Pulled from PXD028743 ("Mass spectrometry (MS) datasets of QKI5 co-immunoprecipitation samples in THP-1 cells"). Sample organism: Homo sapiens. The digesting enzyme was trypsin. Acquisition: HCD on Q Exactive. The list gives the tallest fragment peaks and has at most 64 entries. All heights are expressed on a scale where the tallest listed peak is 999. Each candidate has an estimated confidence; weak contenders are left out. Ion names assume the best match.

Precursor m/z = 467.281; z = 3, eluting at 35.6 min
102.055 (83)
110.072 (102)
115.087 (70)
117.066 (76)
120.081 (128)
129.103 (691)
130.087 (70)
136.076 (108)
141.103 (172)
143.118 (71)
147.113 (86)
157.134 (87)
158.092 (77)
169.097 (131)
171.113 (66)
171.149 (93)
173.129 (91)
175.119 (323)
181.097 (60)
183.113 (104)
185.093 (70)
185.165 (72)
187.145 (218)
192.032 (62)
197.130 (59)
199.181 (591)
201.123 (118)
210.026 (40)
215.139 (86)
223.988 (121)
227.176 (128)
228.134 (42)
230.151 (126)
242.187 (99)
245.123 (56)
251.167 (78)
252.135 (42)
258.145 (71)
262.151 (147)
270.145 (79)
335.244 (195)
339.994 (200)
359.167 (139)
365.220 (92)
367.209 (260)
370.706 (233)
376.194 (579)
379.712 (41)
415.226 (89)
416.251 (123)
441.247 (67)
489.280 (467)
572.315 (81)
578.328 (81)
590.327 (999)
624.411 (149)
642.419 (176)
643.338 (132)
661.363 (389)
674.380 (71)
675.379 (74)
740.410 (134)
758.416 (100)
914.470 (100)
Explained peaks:
- y1 +R, 175.119
- y2 +S, 262.151
- y3 +N, 376.194
- y4 +L, 489.280
- y5 +T, 590.327
- y6 +A, 661.363
- y7 +P, 758.416
- y7 2+, 379.712
- b2 +LI, 227.176
- b6, 642.419
- y1-NH3, 158.092
- y2-NH3, 245.123
- y3-NH3, 359.167
- y5-H2O, 572.315
- y7-H2O, 740.410
- y7-H2O 2+, 370.706
- y9-H2O, 914.470
- y11-H2O 2+, 578.328
- b6-H2O, 624.411
- a2, 199.181
- int(PA-CO), 141.103
- int(PA), 169.097
- int(LS-CO), 173.129
- int(LS-H2O), 183.113
- int(SP), 185.093
- int(TL-CO), 187.145
- int(TL-H2O), 197.130
- int(LS), 201.123
- int(TL), 215.139
- int(LN), 228.134
- int(IK), 242.187
- int(PAT-H2O), 252.135
- int(PAT), 270.145
- int(KLSS), 416.251
Likeliest peptide: LIKLSSPATLNSR 0.99
Formula: C61H110N18O19 | Monoisotopic mass: 1398.8195 Da | Cleavages seen: 8 of 12 | From protein: Trypsin (P00761) | Residues: 95-107 | Organism: Sus scrofa | Neutral mass: 1398.821 Da | Peptide ends: one end was not made by the enzyme